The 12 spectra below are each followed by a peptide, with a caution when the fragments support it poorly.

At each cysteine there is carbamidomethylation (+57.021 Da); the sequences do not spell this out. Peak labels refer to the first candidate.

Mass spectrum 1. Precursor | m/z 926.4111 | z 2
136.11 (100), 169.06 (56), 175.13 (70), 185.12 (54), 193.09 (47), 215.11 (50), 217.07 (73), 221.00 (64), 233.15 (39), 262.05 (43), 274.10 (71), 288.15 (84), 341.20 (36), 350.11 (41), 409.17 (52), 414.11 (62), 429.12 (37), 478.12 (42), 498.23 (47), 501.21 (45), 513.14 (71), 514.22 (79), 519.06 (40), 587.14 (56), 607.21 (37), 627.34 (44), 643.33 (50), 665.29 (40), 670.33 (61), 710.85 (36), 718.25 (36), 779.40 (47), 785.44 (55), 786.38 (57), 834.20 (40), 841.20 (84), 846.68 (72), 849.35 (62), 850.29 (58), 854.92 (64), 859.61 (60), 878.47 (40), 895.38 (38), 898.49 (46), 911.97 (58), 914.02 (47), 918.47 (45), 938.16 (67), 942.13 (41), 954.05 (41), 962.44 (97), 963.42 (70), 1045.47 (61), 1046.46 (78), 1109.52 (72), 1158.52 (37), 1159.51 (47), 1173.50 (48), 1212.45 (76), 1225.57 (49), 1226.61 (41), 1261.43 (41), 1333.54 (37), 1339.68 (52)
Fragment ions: 175.13 -> y1 +R | 288.15 -> y2 +I | 1173.50 -> y9 | 217.07 -> b2 +SE | 274.10 -> b3 +G | 136.11 -> immonium Y
Putative peptide: SEGYELFLDM[Oxidation]M[Oxidation]TDIR, 90%
Molecular formula: C79H122N18O29S2
Backbone bonds with an ion: 5 of 14
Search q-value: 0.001
Taxon: Trichodesmium erythraeum
Stretches of unproven order: S1-E2, Y4-L6, F7-D13

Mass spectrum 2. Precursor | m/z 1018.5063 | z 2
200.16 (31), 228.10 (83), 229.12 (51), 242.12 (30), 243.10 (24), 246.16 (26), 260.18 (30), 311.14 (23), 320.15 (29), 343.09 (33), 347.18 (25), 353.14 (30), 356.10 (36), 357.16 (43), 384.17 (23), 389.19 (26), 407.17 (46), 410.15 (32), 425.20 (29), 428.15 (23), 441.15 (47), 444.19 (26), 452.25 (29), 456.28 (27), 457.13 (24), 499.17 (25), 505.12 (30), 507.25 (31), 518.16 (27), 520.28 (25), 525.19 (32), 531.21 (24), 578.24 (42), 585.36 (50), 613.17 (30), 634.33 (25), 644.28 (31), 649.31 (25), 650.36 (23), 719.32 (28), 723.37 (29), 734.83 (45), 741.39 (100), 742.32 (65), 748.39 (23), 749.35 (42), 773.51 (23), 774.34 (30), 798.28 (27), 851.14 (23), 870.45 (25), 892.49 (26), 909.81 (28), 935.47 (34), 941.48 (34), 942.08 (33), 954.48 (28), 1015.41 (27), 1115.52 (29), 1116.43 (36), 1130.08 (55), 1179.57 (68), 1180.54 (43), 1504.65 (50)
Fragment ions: 260.18 -> y2 +LK | 407.17 -> y3 +M[Oxidation] | 520.28 -> y4 +I | 649.31 -> y5 +E | 748.39 -> y6 +V | 1179.57 -> y10 | 954.48 -> y16²⁺ | 242.12 -> b3 +GAI | 356.10 -> b4 +N | 389.19 -> y3-H2O | 452.25 -> b5-NH3 | 1180.54 -> y10 iso1
Putative peptide: GAINIDCITSDQVEIM[Oxidation]LK, 90%
Molecular formula: C85H146N22O31S2
Backbone bonds with an ion: 9 of 17
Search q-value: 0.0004
Taxon: Trichodesmium erythraeum
Stretches of unproven order: G1-A2, I5-I8, T9-Q12, L17-K18

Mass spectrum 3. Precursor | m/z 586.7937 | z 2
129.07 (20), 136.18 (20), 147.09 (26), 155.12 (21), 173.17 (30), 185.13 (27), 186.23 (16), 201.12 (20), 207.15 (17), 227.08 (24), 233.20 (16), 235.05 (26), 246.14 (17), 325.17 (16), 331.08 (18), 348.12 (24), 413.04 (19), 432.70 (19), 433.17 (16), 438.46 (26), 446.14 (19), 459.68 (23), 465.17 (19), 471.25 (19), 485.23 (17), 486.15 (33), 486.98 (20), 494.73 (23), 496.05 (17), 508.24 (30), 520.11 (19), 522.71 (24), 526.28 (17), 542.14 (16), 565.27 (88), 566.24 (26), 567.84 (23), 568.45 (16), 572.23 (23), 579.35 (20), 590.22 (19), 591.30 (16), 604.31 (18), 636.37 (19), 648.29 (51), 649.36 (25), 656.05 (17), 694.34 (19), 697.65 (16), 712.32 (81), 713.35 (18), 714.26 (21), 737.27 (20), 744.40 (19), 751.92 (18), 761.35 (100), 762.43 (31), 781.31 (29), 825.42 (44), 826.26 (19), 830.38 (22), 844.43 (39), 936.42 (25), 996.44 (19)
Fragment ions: 508.24 -> y4 | 565.27 -> y5 +G | 712.32 -> y6 +M[Oxidation] | 825.42 -> y7 +L | 201.12 -> b2 +IS | 348.12 -> b3 +M[Oxidation] | 590.22 -> b5-H2O | 173.17 -> a2 | 433.17 -> a4 | 136.18 -> immonium Y | 566.24 -> y5 iso1 | 713.35 -> y6 iso1 | 826.26 -> y7 iso1
Putative peptide: ISM[Oxidation]LM[Oxidation]GAVYR, 99%
Molecular formula: C50H85N13O15S2
Backbone bonds with an ion: 5 of 9
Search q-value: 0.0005
Taxon: Trichodesmium erythraeum
Stretches of unproven order: I1-S2, A7-R10

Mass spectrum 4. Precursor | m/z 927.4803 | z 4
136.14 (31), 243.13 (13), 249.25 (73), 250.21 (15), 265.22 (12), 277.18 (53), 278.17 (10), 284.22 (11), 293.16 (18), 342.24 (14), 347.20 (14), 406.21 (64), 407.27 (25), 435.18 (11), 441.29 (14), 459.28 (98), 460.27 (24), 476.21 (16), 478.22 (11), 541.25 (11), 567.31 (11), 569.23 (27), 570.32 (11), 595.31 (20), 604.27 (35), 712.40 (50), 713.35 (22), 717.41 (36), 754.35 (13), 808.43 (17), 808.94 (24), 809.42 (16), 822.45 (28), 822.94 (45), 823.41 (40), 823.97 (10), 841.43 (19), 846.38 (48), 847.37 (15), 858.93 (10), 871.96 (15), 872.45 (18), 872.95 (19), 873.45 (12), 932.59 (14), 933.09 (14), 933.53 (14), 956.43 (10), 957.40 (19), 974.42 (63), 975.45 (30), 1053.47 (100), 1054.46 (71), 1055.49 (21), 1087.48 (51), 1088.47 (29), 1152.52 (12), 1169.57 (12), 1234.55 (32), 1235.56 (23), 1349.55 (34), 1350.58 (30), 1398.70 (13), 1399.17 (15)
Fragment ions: 459.28 -> y4 | 712.40 -> y7 +PGV | 841.43 -> y8 +E | 956.43 -> y9 +D | 1053.47 -> y10 +P | 1152.52 -> y11 +V | 1398.70 -> y26²⁺ | 277.18 -> b2 +YI | 406.21 -> b3 +E | 569.23 -> b4 +Y | 441.29 -> y4-H2O | 823.41 -> y8-H2O | 249.25 -> a2 | 541.25 -> a4 or y5-NH3 | 1349.55 -> b12 or y25²⁺ | 136.14 -> immonium Y | 407.27 -> b3 iso1 | 460.27 -> y4 iso1 | 570.32 -> b4 iso1 | 713.35 -> y7 iso1 | 1054.46 -> y10 iso1
Putative peptide: YIEYIETPEGPGLLLRPVTEFHVPDEPGVPSQK, 90%
Molecular formula: C171H260N40O52
Backbone bonds with an ion: 10 of 32
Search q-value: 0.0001
Taxon: Trichodesmium erythraeum
Stretches of unproven order: Y1-I2, I5-T7, P8-H22, P27-V29, P30-K33

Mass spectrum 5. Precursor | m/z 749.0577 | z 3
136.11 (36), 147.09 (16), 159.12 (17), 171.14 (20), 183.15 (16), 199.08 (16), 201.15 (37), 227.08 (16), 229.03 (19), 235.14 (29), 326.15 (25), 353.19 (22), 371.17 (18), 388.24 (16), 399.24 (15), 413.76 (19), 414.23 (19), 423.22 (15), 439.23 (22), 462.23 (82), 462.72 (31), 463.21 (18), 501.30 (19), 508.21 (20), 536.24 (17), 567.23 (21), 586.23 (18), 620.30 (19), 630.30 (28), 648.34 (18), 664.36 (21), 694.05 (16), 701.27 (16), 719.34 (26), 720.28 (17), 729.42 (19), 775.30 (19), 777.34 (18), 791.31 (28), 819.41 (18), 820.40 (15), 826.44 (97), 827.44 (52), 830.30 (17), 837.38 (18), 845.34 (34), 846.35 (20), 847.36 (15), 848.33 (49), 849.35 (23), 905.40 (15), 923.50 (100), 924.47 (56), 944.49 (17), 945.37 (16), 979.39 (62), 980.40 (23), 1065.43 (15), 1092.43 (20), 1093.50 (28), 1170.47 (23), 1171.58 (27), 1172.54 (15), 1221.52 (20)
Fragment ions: 147.09 -> y1 +K | 388.24 -> y3 +QL | 501.30 -> y4 +L | 630.30 -> y5 +E | 729.42 -> y6 +V | 826.44 -> y7 +P | 413.76 -> y7²⁺ | 923.50 -> y8 +P | 462.23 -> y8²⁺ | 648.34 -> b5 | 719.34 -> b6 +A | 848.33 -> b7 +E | 979.39 -> b8 +M | 1092.43 -> b9 +L | 1221.52 -> b10 +E | 371.17 -> y3-NH3 | 830.30 -> b7-H2O | 235.14 -> a2 | 620.30 -> a5 | 701.27 -> b6-H2O or b12-H2O²⁺ | 136.11 -> immonium Y | 827.44 -> y7 iso1 | 849.35 -> b7 iso1 | 924.47 -> y8 iso1 | 980.40 -> b8 iso1
Putative peptide: VYFTHAEMLETPPVELQLK, 99%
Molecular formula: C104H161N23O30S
Backbone bonds with an ion: 13 of 18
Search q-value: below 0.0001
Taxon: Trichodesmium erythraeum
Stretches of unproven order: V1-H5, Q17-L18

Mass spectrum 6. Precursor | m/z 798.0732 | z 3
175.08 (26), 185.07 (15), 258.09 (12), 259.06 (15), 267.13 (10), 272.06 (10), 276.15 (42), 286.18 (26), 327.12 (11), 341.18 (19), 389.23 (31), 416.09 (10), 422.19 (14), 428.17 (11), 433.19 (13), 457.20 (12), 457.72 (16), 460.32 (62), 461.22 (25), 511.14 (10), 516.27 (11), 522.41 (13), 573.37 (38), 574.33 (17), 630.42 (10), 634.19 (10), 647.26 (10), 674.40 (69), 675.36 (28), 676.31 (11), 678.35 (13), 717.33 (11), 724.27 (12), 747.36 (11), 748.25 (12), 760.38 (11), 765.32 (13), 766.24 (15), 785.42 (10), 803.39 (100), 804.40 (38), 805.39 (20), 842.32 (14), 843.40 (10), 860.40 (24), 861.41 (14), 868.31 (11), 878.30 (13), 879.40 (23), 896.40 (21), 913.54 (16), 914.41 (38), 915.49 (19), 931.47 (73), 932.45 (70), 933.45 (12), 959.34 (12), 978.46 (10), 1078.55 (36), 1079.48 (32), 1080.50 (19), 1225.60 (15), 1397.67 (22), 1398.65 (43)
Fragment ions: 175.08 -> y1 +R | 276.15 -> y2 +T | 389.23 -> y3 +L | 460.32 -> y4 +A | 573.37 -> y5 +L | 674.40 -> y6 +T | 803.39 -> y7 +E | 931.47 -> y8 +Q | 1078.55 -> y9 +F | 1225.60 -> y10 +F | 1397.67 -> y12 +GD | 896.40 -> b9 | 258.09 -> y2-H2O | 259.06 -> y2-NH3 | 785.42 -> y7-H2O | 913.54 -> y8-H2O | 185.07 -> b2-H2O | 286.18 -> b3-H2O | 433.19 -> b4-H2O | 678.35 -> b7-H2O | 765.32 -> b8-H2O | 878.30 -> b9-H2O | 461.22 -> y4 iso1 | 574.33 -> y5 iso1 | 675.36 -> y6 iso1 | 804.40 -> y7 iso1
Putative peptide: TTTFTSGSLVGDFFQETLALTR, 99%
Molecular formula: C107H166N26O36
Backbone bonds with an ion: 12 of 21
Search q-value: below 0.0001
Taxon: Trichodesmium erythraeum
Stretches of unproven order: T1-L9, G11-D12

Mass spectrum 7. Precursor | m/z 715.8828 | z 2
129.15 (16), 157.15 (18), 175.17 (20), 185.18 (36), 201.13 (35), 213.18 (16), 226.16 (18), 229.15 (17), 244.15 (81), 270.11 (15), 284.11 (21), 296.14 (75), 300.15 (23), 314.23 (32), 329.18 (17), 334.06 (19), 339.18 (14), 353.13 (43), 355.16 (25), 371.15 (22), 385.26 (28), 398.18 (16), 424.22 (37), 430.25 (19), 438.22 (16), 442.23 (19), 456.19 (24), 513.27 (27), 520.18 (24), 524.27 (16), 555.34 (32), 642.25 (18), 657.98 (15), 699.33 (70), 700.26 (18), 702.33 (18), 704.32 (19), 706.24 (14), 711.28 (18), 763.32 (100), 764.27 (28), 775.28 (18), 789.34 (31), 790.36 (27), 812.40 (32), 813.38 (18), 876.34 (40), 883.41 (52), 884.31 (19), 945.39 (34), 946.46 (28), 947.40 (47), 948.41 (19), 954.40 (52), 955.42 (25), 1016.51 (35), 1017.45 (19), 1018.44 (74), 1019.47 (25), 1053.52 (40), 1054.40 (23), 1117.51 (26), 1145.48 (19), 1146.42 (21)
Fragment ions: 244.15 -> y2 +PK | 430.25 -> y4 +GE | 706.24 -> y6 +EM[Oxidation] | 763.32 -> y7 +G | 876.34 -> y8 +I | 947.40 -> y9 +A | 1018.44 -> y10 +A | 1117.51 -> y11 +V | 201.13 -> b2 +LS | 314.23 -> b3 +I | 555.34 -> b6 +VAA | 129.15 -> y1-H2O | 226.16 -> y2-H2O | 355.16 -> y3-H2O | 296.14 -> b3-H2O | 385.26 -> a4 | 764.27 -> y7 iso1 | 948.41 -> y9 iso1 | 1019.47 -> y10 iso1
Putative peptide: LSIVAAIGEM[Oxidation]GEPK, 99%
Molecular formula: C62H107N15O21S
Backbone bonds with an ion: 9 of 13
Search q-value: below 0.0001
Taxon: Trichodesmium erythraeum
Stretches of unproven order: L1-S2, E9-M10, G11-E12, P13-K14

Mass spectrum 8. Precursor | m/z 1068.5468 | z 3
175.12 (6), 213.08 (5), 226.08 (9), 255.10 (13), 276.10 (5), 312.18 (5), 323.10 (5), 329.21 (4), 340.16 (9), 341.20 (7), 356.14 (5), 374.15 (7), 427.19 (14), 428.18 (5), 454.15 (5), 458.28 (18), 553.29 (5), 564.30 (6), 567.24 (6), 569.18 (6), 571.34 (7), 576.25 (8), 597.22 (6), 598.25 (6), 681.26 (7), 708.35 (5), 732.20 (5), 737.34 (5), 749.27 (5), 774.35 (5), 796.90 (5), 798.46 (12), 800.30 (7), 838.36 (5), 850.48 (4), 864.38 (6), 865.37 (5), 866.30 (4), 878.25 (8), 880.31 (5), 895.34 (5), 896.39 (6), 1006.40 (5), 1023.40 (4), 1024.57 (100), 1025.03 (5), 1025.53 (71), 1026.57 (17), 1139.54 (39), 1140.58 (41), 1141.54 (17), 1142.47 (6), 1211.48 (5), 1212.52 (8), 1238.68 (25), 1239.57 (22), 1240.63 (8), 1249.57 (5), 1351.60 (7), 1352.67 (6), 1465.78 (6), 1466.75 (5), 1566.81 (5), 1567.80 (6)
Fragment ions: 175.12 -> y1 +R | 458.28 -> y4 +GLL | 571.34 -> y5 +I | 798.46 -> y7 +NL | 1024.57 -> y9 +PE | 1238.68 -> y11 +VD | 1351.60 -> y12 +L | 1465.78 -> y13 +N | 1566.81 -> y14 +T | 374.15 -> b3 +[Acetyl]-TET | 800.30 -> b7 | 553.29 -> y5-H2O | 255.10 -> b2-H2O | 356.14 -> b3-H2O | 880.31 -> b8-NH3 | 1139.54 -> y10 or b10 | 1239.57 -> y11 iso1 | 1352.67 -> y12 iso1 | 1466.75 -> y13 iso1
Putative peptide: [Acetyl]-TETPQNSPNQEQQLTNLVDPENLIGLLR, 90%
Molecular formula: C136H223N39O50
Backbone bonds with an ion: 11 of 27
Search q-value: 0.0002
Taxon: Trichodesmium erythraeum
Stretches of unproven order: T1-T3, P4-S7, P8-L14, V18-D19, P20-E21, N22-L23, G25-L27

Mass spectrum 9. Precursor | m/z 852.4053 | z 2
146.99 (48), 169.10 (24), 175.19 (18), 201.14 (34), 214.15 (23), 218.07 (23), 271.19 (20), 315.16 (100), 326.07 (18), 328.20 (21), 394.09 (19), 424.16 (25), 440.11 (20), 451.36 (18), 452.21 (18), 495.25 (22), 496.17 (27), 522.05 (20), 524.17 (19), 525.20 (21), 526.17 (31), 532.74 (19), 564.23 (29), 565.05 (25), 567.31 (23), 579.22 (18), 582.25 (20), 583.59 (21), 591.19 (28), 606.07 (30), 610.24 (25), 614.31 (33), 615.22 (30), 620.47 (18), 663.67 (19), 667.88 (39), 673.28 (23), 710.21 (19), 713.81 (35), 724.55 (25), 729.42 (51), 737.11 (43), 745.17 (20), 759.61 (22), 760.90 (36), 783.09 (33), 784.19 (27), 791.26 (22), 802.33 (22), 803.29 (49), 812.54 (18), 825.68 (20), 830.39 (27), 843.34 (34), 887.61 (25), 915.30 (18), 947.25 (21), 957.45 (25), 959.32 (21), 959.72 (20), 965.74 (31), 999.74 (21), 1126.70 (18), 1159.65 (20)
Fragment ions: 146.99 -> y1 +Q | 218.07 -> y2 +A | 315.16 -> y3 +P | 496.17 -> y5-H2O | 591.19 -> b5-H2O | 803.29 -> b7-H2O | 214.15 -> a2 | 271.19 -> a3 | 843.34 -> prec-H2O²⁺
Putative peptide: QLGFYPDPNASQAPAQ, 45%

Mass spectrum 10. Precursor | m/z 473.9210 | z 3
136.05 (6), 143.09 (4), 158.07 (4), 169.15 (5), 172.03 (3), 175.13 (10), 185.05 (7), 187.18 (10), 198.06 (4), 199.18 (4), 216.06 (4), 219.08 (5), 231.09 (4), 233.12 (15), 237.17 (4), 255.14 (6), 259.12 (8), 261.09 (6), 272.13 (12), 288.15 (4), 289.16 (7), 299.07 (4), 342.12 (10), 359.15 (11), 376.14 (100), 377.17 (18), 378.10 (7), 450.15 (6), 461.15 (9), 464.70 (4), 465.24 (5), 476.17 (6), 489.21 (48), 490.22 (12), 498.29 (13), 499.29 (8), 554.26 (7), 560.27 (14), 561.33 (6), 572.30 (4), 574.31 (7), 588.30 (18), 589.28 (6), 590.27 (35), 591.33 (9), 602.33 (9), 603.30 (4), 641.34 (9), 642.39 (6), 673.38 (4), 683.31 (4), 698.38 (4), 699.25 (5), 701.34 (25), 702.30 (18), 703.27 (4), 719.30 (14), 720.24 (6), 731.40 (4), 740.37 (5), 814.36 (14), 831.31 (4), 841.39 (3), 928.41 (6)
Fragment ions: 175.13 -> y1 +R | 289.16 -> y2 +N | 376.14 -> y3 +S | 489.21 -> y4 +I | 590.27 -> y5 +T | 719.30 -> y6 +E | 588.30 -> b5 | 701.34 -> b6 +L | 158.07 -> y1-NH3 | 272.13 -> y2-NH3 | 359.15 -> y3-NH3 | 572.30 -> y5-H2O | 814.36 -> y7-H2O | 683.31 -> b6-H2O | 169.15 -> a2 | 560.27 -> a5 | 342.12 -> b3-H2O or b6-H2O²⁺ | 136.05 -> immonium Y | 377.17 -> y3 iso1 | 490.22 -> y4 iso1 | 589.28 -> b5 iso1 | 591.33 -> y5 iso1 | 720.24 -> y6 iso1
Putative peptide: VPYDLLETISNR, 99%
Molecular formula: C63H102N16O21
Backbone bonds with an ion: 7 of 11
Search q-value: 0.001
Taxon: Trichodesmium erythraeum
Stretches of unproven order: V1-L5

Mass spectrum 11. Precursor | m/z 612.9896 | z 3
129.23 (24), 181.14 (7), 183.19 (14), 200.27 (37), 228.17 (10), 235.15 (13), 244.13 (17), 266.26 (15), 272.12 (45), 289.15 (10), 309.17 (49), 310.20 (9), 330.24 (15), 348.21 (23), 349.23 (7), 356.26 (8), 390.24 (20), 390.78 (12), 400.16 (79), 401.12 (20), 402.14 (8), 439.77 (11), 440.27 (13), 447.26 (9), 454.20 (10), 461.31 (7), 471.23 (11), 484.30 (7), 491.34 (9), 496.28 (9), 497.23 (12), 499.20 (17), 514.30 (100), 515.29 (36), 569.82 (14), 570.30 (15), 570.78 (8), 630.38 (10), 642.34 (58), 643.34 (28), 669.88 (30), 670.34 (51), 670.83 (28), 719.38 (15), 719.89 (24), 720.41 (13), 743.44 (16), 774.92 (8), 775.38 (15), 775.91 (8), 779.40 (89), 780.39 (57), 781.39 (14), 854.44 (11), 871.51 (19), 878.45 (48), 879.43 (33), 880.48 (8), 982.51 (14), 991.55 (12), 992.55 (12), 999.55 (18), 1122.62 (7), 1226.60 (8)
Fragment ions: 514.30 -> y4 | 642.34 -> y5 +K | 779.40 -> y6 +H | 390.24 -> y6²⁺ | 878.45 -> y7 +V | 439.77 -> y7²⁺ | 991.55 -> y8 +I | 569.82 -> y9²⁺ +F | 670.34 -> y11²⁺ +LS | 447.26 -> y11³⁺ | 719.89 -> y12²⁺ +V | 272.12 -> b2 +[Gln->pyro-Glu]-QC | 400.16 -> b3 +Q | 499.20 -> b4 +V | 497.23 -> y4-NH3 | 854.44 -> y14-H2O²⁺ | 244.13 -> a2 | 471.23 -> a4 or b8-H2O²⁺ | 496.28 -> y8²⁺ or y4-H2O | 401.12 -> b3 iso1 | 515.29 -> y4 iso1 | 643.34 -> y5 iso1 | 780.39 -> y6 iso1 | 879.43 -> y7 iso1
Putative peptide: [Gln->pyro-Glu]-QCQVLSFIVHKPNQR, 99%
Molecular formula: C81H129N25O22S
Backbone bonds with an ion: 9 of 14
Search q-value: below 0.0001
Taxon: Trichodesmium erythraeum
Stretches of unproven order: Q1-C2, L5-S6, P12-R15

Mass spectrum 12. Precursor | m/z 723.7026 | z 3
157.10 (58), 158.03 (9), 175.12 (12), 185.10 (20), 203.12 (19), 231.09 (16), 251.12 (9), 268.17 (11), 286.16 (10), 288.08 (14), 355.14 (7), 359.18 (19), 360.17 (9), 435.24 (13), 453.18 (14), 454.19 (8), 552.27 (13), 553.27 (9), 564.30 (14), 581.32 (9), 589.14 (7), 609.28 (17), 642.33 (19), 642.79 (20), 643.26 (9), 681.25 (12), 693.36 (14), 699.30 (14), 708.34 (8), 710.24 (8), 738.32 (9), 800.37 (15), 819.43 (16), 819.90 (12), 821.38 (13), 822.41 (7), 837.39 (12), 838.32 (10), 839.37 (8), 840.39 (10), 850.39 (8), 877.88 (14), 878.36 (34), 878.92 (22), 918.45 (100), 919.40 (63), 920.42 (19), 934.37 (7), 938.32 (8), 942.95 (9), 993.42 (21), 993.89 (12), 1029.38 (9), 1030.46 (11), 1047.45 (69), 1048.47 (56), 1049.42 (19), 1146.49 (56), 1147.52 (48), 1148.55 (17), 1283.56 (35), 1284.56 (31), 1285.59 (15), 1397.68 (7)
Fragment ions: 175.12 -> y1 +R | 288.08 -> y2 +I | 435.24 -> y3 +F | 564.30 -> y4 +E | 693.36 -> y5 +E | 821.38 -> y6 +Q | 918.45 -> y7 +P | 1047.45 -> y8 +E | 1146.49 -> y9 +V | 1283.56 -> y10 +H | 642.79 -> y10²⁺ | 699.30 -> y11²⁺ +I | 800.37 -> y13²⁺ +SD | 878.36 -> y15²⁺ +GV | 942.95 -> y16²⁺ +E | 993.42 -> y17²⁺ +T | 185.10 -> b2 +AL | 286.16 -> b3 +T | 1029.38 -> y8-H2O | 1030.46 -> y8-NH3 | 840.39 -> y14-H2O²⁺ | 934.37 -> y16-NH3²⁺ | 268.17 -> b3-H2O | 157.10 -> a2 or y1-H2O | 822.41 -> y6 iso1 | 919.40 -> y7 iso1 | 1048.47 -> y8 iso1 | 1147.52 -> y9 iso1 | 1284.56 -> y10 iso1
Putative peptide: ALTEGVSDIHVEPQEEFIR, 99%
Molecular formula: C95H149N25O33
Backbone bonds with an ion: 15 of 18
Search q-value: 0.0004
Taxon: Trichodesmium erythraeum
Stretches of unproven order: A1-L2, G5-V6, S7-D8

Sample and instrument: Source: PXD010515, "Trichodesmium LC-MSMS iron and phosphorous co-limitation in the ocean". Species of origin: Trichodesmium erythraeum IMS101. Proteins extracted, embedded in polyacrylamide tube gel, reduced, alkylated, trypsin digested, peptides extracted; label-free LC-MS/MS on Orbitrap Fusion. Sample conditions: strain: IMS101. The proteins were cleaved with trypsin. Instrument: Orbitrap Fusion. Fragment m/z values are accurate only to about 0.5.